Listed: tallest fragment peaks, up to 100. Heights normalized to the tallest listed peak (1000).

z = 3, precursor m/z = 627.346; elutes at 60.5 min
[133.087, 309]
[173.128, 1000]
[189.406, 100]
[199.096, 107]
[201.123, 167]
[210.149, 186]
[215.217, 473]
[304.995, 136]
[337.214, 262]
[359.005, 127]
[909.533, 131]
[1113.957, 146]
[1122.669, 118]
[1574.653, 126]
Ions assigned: 337.214 -> y7²⁺, 1122.669 -> y11, 201.123 -> b2 +SL, 173.128 -> a2
Peptide matches:
#1 SLGSDNAINVVHATVAALK	0.60
Observed mass: 1879.016 Da

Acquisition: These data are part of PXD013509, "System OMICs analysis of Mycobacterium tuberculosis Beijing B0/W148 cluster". The biological source of the sample is Mycobacterium tuberculosis. Recorded for this sample: material: cells; medium: Middlebrook 7H9 with OADC; extract: whole-cell lysate, in-gel trypsin digest. The protease here was trypsin. Run on Q Exactive.